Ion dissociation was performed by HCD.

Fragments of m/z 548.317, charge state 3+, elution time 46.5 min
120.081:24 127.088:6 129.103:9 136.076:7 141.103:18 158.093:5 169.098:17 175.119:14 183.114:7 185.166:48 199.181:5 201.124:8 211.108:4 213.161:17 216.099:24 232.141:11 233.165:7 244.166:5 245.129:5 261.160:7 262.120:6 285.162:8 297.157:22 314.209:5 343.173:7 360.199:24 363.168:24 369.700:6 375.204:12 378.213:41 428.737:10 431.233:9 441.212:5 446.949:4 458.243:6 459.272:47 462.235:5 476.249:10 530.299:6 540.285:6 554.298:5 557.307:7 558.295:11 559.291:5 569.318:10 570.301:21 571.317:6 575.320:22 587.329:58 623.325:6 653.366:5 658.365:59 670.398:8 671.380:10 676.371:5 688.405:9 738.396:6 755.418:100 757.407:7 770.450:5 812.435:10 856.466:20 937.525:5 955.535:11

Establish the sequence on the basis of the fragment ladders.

Precursor neutral mass is 1641.929 Da (m/z 548.317, charge state 3+).

y ladder, read from the C-terminal end, beginning with water plus a proton (19.018):
y1 175.119: +156.101 = R
y2 232.141: +57.022 = G
y3 360.199: +128.058 = Q
y4 459.272: +99.073 = V
y5 587.329: +128.057 = Q
y6 658.365: +71.036 = A
y7 755.418: +97.053 = P
y8 856.466: +101.048 = T
y9 955.535: +99.069 = V
From the last y ion to the whole peptide (MH+): 687.40 = a gap of unknown composition

Stepping through the b ions from the N-terminus, beginning from a proton (1.007):
b2 213.161: +212.154 = a gap that could be L/I + V
b3 314.209: +101.048 = T
b5 575.320: +261.111 = a gap that could be F + N
b6 688.405: +113.085 = L/I

Partial sequence: [212.154]T[261.111]LVTPAQVQGR. Mass does not tell L from I, so L stands for either.

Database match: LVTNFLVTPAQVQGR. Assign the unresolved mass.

LV weighs 212.152, for the gap of 212.154.
NF weighs 261.111, for the gap of 261.111.
The peptide's calculated mass is 1641.920 Da.

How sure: 0.99
Annotation:
  120.081 immonium F
  141.103 int. PA-CO
  158.093 y1-NH3
  169.098 int. PA
  175.119 y1
  183.114 int. VT-H2O
  185.166 a2
  201.124 int. VT
  213.161 b2
  216.099 int. TN
  232.141 y2
  233.165 int. FL-CO
  261.160 int. FL
  262.120 int. NF
  297.157 int. PAQ
  314.209 b3
  343.173 y3-NH3
  360.199 y3
  363.168 int. TNF
  369.700 y7-NH3++
  375.204 int. NFL
  378.213 y7++
  428.737 y8++
  459.272 y4
  462.235 int. VTNF
  476.249 int. TNFL
  557.307 b5-H2O
  558.295 b5-NH3
  570.301 y5-NH3
  575.320 b5
  587.329 y5
  658.365 y6
  670.398 b6-H2O
  671.380 b6-NH3
  688.405 b6
  738.396 y7-NH3
  755.418 y7
  770.450 b7-NH3
  856.466 y8
  937.525 y9-H2O
  955.535 y9